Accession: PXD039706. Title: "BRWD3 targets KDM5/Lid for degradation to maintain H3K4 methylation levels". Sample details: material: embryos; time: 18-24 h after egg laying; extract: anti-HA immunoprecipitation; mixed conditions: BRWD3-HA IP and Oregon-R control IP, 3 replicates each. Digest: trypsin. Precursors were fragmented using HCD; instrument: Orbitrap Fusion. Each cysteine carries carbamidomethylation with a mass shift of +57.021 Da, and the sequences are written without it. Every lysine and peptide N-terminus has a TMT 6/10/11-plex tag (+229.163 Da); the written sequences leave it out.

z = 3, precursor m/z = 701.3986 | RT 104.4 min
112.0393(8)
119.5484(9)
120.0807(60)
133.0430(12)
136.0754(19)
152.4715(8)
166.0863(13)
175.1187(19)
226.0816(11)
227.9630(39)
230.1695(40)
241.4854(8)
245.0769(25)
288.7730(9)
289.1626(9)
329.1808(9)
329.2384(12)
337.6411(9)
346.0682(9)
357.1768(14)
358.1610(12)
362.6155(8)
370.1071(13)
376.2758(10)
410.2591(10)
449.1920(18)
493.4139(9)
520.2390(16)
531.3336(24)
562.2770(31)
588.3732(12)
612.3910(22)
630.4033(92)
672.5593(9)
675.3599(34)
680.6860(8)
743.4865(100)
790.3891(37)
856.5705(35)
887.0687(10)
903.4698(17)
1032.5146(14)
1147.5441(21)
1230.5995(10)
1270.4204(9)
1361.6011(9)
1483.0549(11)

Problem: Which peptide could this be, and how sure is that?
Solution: VTTVLLVDELDILCNR
Probability correct: 0.99

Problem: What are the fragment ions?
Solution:
| m/z | ion |
|---|---|
| 743.4865 | b5 |
| 630.4033 | b4 |
| 230.1695 | intact tag |
| 790.3891 | y6 |
| 856.5705 | b6 |
| 675.3599 | y5 |
| 562.2770 | y4 |
| 245.0769 | DE internal |
| 531.3336 | b3 |
| 612.3910 | b4-H2O |
| 1147.5441 | y9 |
| 175.1187 | y1 |
| 449.1920 | y3 |
| 903.4698 | y7 |
| 1032.5146 | y8 |
| 133.0430 | immonium C(cam) |
| 358.1610 | DEL internal |
| 329.2384 | b1 |
| 289.1626 | y2 |

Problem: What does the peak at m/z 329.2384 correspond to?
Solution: Ion b1 is the peak at m/z 329.2384: the first residue (V), charge 1+.

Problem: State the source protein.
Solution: Origin recognition complex subunit 1 (Orc1, O16810), residues 677 to 692.